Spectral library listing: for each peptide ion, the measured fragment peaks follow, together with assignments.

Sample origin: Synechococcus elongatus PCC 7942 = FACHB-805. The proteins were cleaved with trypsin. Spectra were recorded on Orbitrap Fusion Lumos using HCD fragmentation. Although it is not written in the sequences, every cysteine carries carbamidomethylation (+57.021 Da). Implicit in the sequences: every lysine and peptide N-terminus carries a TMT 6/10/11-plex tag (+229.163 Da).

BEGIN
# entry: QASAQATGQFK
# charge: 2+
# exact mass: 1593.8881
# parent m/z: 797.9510
173.150; 7
175.119; 10
176.159; 9
188.160; 7
230.170; 100 = tag ion
330.234; 20 = a1
358.229; 44 = b1
376.276; 31 = y1
401.271; 10 = a2
429.266; 29 = b2
516.298; 22 = b3
523.345; 16 = y2
587.335; 17 = b4
684.349; 11
686.404; 9
701.394; 6
708.422; 15 = y4
715.391; 21 = b5
733.345; 27
758.432; 7 = a6
769.485; 6
786.430; 15 = b6
788.944; 10 = precursor-H2O++
789.439; 19 = precursor-NH3++
809.468; 21 = y5
880.508; 17 = y6
887.479; 10 = b7
944.499; 8 = b8
1008.566; 12 = y7
1072.555; 11 = b9
1079.602; 9 = y8
1166.639; 12 = y9
1219.624; 6 = b10
1237.665; 14 = y10
1238.686; 11 = y10 M+1
1365.731; 7
1419.750; 9
1421.740; 7
1436.768; 28
1437.770; 47
END
Match probability: 0.99

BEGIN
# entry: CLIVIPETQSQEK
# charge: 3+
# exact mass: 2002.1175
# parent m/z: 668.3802
119.082; 4
199.108; 15 = internal PE-CO
216.098; 3 = internal QS
227.103; 26 = internal PE
230.114; 7 = internal TQ
230.171; 15 = tag ion
294.691; 6
308.689; 4
310.140; 10 = internal PET-H2O
328.151; 12 = internal PET
345.178; 5
376.276; 25 = y1
390.202; 10 = b1
415.732; 4 = y5-H2O++
438.199; 4
456.210; 7 = internal PETQ
475.290; 4 = a2
487.309; 3 = y2-H2O
503.286; 29 = b2
505.319; 29 = y2
579.306; 3 = y8-H2O++
588.311; 4 = y8++
588.375; 6 = a3
615.366; 3 = y3-H2O
616.371; 60 = b3
633.378; 18 = y3
687.444; 5 = a4
702.401; 3 = y4-H2O
703.383; 4 = y4-NH3
715.438; 100 = b4
720.410; 45 = y4
800.527; 4 = a5
828.523; 54 = b5
831.442; 6 = y5-NH3
848.469; 11 = y5
949.515; 10 = y6
1054.620; 4 = b7
1078.557; 4 = y7
1158.593; 3 = y8-NH3
1175.613; 13 = y8
END
Match probability: 0.99

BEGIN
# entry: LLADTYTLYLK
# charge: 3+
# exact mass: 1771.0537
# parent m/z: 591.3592
119.049; 2
136.076; 100 = Y immonium
187.144; 8 = internal TL-CO
215.139; 3 = internal TL
230.082; 2
230.170; 13 = tag ion
237.124; 3 = internal TY-CO
247.108; 6 = internal TY-H2O
249.160; 7
265.119; 2 = internal TY
315.260; 2 = a1
343.255; 8 = b1
348.156; 3
372.228; 2
376.276; 53 = y1
430.758; 3
456.339; 10 = b2
486.273; 2
489.360; 54 = y2
495.279; 3
504.284; 4
527.376; 10 = b3
537.824; 3
642.403; 37 = b4
652.424; 45 = y3
699.417; 3
715.455; 4 = a5
725.439; 9 = b5-H2O
743.451; 40 = b5
765.507; 12 = y4
866.555; 7 = y5
878.518; 5 = a6
888.505; 2 = b6-H2O
906.514; 12 = b6
963.531; 4
979.567; 2 = a7
989.550; 15 = b7-H2O
1007.561; 11 = b7
1102.635; 2 = b8-H2O
1120.644; 3 = b8
END
Match probability: 0.99

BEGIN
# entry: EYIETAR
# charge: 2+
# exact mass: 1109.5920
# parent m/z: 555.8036
110.071; 57
112.087; 15 = R-NH3 immonium
115.087; 12
116.071; 13
120.081; 10
136.076; 24 = Y immonium
158.092; 27 = y1-NH3
173.092; 9 = internal TA
175.119; 100 = y1
188.160; 10
229.129; 20 = y2-NH3
230.170; 71 = tag ion
243.091; 9
246.156; 11 = y2
262.151; 11
330.178; 10 = y3-NH3
331.218; 18 = a1
347.204; 31 = y3
359.213; 32 = b1
364.151; 8
376.276; 13
442.250; 12
522.276; 49 = b2
523.798; 14
527.338; 14
533.788; 16
546.798; 12 = precursor-H2O++
589.331; 9 = y5
635.361; 43 = b3
691.418; 8
705.377; 15
752.392; 27 = y6
753.452; 8
753.946; 9
764.403; 53 = b4
865.451; 23 = b5
881.436; 15
935.445; 9
952.473; 93
953.476; 99
END
Match probability: 0.99